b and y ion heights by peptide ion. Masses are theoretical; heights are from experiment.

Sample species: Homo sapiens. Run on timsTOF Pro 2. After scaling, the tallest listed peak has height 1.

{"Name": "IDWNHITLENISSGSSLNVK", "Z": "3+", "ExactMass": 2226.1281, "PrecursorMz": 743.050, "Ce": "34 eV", "data": [[1349.6848, 0.23, "b11+"], [1234.6273, 1.00, "y12+"], [1122.5579, 0.23, "b9+"], [1105.5847, 0.65, "y11+"], [993.5153, 0.36, "b8+"], [991.5419, 0.37, "y10+"], [991.4843, 0.08, "b18++"], [880.4312, 0.98, "b7+"], [878.4578, 0.58, "y9+"], [779.3835, 0.61, "b6+"], [762.3781, 0.72, "b13++"], [704.3937, 0.15, "y7+"], [675.3461, 0.43, "b11++"], [666.2994, 0.31, "b5+"], [390.1954, 0.69, "b6++"]]}

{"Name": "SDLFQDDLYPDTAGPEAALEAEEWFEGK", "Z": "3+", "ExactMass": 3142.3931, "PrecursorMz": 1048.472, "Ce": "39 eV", "data": [[1481.6431, 0.15, "b13+"], [1410.6060, 0.06, "b12+"], [1308.6107, 0.16, "y11+"], [1277.0688, 0.33, "y23++"], [1237.5735, 0.36, "y10+"], [1194.5314, 0.24, "b10+"], [1162.0419, 0.46, "y21++"], [1124.4895, 0.12, "y9+"], [1105.4999, 0.47, "y20++"], [1097.4786, 0.13, "b9+"], [1023.9682, 1.00, "y19++"], [995.4469, 0.20, "y8+"], [975.4418, 0.39, "y18++"], [934.4153, 0.47, "b8+"], [924.4098, 0.23, "y7+"], [917.9283, 0.52, "y17++"], [867.4045, 0.45, "y16++"], [831.8859, 0.30, "y15++"], [821.3312, 0.38, "b7+"], [803.3752, 0.05, "y14++"], [795.3672, 0.16, "y6+"], [706.3043, 0.22, "b6+"], [666.3246, 0.34, "y5+"], [619.2904, 0.47, "y10++"], [591.2773, 0.37, "b5+"], [480.2453, 0.51, "y4+"], [463.2187, 0.40, "b4+"], [333.1768, 0.53, "y3+"], [316.1503, 0.36, "b3+"]]}

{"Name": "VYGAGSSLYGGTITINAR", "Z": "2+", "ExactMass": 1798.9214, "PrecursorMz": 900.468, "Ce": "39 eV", "data": [[1440.7369, 0.41, "b15+"], [1265.6848, 0.86, "y12+"], [1226.6052, 0.10, "b13+"], [1178.6528, 0.10, "y11+"], [1113.5211, 0.27, "b12+"], [1065.5687, 0.73, "y10+"], [902.5054, 0.88, "y9+"], [898.4305, 0.42, "b9+"], [845.4839, 0.98, "y8+"], [735.3672, 0.43, "b8+"], [687.4148, 0.47, "y6+"], [574.3307, 0.94, "y5+"], [360.1990, 1.00, "y3+"], [320.1605, 0.32, "b3+"]]}

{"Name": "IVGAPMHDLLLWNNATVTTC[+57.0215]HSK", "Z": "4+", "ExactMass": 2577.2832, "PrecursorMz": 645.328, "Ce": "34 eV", "data": [[1418.6481, 0.05, "y12+"], [1232.5688, 0.28, "y11+"], [1160.6497, 0.10, "b11+"], [1119.5433, 0.16, "y19++"], [1118.5259, 0.29, "y10+"], [1047.5656, 0.27, "b10+"], [1024.5353, 0.19, "b19++"], [1005.4967, 0.41, "y17++"], [1004.4830, 0.27, "y9+"], [934.4815, 0.31, "b9+"], [933.4459, 0.77, "y8+"], [832.3982, 1.00, "y7+"], [821.3975, 0.30, "b8+"], [733.3298, 0.85, "y6+"], [632.2820, 0.06, "y5+"], [616.7880, 0.36, "y11++"], [559.7666, 0.59, "y10++"], [531.2344, 0.33, "y4+"], [467.2266, 0.40, "y8++"], [411.2024, 0.52, "b8++"], [371.2037, 0.37, "y3+"], [367.1685, 0.49, "y6++"], [270.1812, 0.40, "b3+"]]}

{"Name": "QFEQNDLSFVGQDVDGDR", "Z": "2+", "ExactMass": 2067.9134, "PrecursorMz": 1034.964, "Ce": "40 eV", "data": [[1664.7511, 0.27, "y15+"], [1607.7336, 0.77, "b14+"], [1422.6495, 0.67, "y13+"], [1393.6383, 0.32, "b12+"], [1307.6227, 0.95, "y12+"], [1265.5797, 0.26, "b11+"], [1208.5582, 1.00, "b10+"], [1194.5386, 0.78, "y11+"], [1109.4899, 0.49, "b9+"], [1107.5065, 0.70, "y10+"], [960.4381, 0.47, "y9+"], [875.3893, 0.42, "b7+"], [861.3697, 0.70, "y8+"], [804.3483, 0.93, "y7+"], [762.3053, 0.49, "b6+"], [676.2897, 0.75, "y6+"], [647.2784, 0.70, "b5+"], [533.2354, 0.81, "b4+"], [462.1943, 0.90, "y4+"], [405.1768, 0.92, "b3+"], [347.1674, 0.73, "y3+"], [290.1459, 0.53, "y2+"]]}

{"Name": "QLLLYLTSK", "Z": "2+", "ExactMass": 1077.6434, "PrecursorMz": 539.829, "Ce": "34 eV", "data": [[950.5921, 0.47, "y8+"], [837.5081, 0.55, "y7+"], [724.4240, 0.76, "y6+"], [611.3399, 0.25, "y5+"], [448.2766, 0.48, "y4+"], [355.2340, 0.62, "b3+"], [335.1925, 0.39, "y3+"], [234.1448, 1.00, "y2+"]]}

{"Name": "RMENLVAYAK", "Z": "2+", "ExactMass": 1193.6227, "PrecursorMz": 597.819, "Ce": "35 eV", "data": [[1048.5244, 0.24, "b9+"], [977.4873, 0.83, "b8+"], [907.4883, 1.00, "y8+"], [814.4240, 0.44, "b7+"], [743.3868, 0.54, "b6+"], [644.3185, 0.86, "b5+"], [551.3188, 0.80, "y5+"], [531.2344, 0.54, "b4+"], [417.1915, 0.71, "b3+"], [381.2133, 0.83, "y3+"]]}

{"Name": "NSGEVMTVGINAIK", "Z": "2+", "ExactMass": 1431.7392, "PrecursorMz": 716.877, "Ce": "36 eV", "data": [[1231.6715, 0.48, "y12+"], [1174.6500, 0.88, "y11+"], [1045.6074, 0.42, "y10+"], [946.5390, 0.72, "y9+"], [875.3928, 0.23, "b9+"], [818.3713, 0.83, "b8+"], [815.4985, 0.80, "y8+"], [719.3029, 0.52, "b7+"], [714.4509, 0.34, "y7+"], [615.3824, 0.73, "y6+"], [558.3610, 0.50, "y5+"], [487.2147, 1.00, "b5+"], [445.2769, 0.81, "y4+"], [388.1463, 0.76, "b4+"], [331.2340, 0.52, "y3+"], [259.1037, 0.12, "b3+"]]}

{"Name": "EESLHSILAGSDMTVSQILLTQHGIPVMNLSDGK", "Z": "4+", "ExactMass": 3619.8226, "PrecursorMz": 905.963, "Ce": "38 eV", "data": [[1356.6884, 0.32, "y26++"], [1239.5852, 0.23, "b12+"], [1177.5990, 0.38, "b22++"], [1126.1094, 0.31, "y21++"], [1124.5582, 0.24, "b11+"], [1026.0514, 0.58, "y19++"], [982.5353, 0.41, "y18++"], [980.5048, 0.21, "b9+"], [960.4819, 0.10, "y9+"], [918.5060, 0.58, "y17++"], [909.4677, 0.57, "b8+"], [863.4291, 0.18, "y8+"], [861.9640, 0.59, "y16++"], [829.3905, 0.83, "b16++"], [796.3835, 0.32, "b7+"], [785.8745, 0.42, "b15++"], [764.3607, 0.93, "y7+"], [736.3403, 0.43, "b14++"], [683.2995, 0.53, "b6+"], [633.3203, 0.25, "y6+"], [620.2962, 0.81, "b12++"], [596.2675, 0.61, "b5+"], [519.2667, 1.00, "b10++"], [346.1245, 0.30, "b3+"]]}

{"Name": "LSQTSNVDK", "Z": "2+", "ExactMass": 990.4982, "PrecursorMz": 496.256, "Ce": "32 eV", "data": [[878.4214, 1.00, "y8+"], [791.3893, 0.18, "y7+"], [663.3308, 0.48, "y6+"], [562.2831, 0.89, "y5+"], [475.2511, 0.54, "y4+"], [361.2082, 0.46, "y3+"], [262.1397, 0.25, "y2+"]]}

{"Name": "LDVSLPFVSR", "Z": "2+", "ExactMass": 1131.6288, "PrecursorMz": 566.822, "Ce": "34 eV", "data": [[1019.5520, 0.28, "y9+"], [904.5251, 0.73, "y8+"], [805.4567, 0.78, "y7+"], [718.4246, 0.54, "y6+"], [605.3406, 0.90, "y5+"], [508.2878, 0.78, "y4+"], [361.2194, 0.54, "y3+"], [229.1183, 1.00, "b2+"]]}